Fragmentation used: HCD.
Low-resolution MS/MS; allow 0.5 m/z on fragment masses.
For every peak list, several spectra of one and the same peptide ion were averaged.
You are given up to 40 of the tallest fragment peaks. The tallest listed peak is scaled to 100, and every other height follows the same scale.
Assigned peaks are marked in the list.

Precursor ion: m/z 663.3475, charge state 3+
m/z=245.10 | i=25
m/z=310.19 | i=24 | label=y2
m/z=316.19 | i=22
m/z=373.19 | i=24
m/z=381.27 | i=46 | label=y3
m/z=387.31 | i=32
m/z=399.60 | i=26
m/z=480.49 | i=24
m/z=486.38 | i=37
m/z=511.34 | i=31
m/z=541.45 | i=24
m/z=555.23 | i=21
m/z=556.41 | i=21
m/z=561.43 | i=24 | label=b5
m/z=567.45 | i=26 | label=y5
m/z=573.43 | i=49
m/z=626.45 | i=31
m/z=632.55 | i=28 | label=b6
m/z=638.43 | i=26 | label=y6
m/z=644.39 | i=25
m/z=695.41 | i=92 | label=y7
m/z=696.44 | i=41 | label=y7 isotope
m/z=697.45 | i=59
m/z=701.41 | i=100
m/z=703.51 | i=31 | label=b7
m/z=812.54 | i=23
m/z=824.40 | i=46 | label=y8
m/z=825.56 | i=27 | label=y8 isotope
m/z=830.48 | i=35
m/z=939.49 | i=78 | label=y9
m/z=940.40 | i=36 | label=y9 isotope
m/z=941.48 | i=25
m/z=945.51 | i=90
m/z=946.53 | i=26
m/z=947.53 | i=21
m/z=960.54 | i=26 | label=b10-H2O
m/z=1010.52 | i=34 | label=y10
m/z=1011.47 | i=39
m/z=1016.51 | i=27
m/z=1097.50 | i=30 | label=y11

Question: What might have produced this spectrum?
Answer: L[+6.0201]KELAAATSSADEGASVAYK [0.99]

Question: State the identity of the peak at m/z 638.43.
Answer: m/z 638.43 corresponds to y6, i.e. the last 6 residues (ASVAYK), charge 1+.

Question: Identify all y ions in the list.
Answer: y2, y3, y5, y6, y7, y8, y9, y10 and y11.

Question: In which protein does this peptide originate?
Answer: UPF0381 protein YiiS (yiiS, P32162), residues 47 to 66.

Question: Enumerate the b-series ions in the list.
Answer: b5, b6 and b7.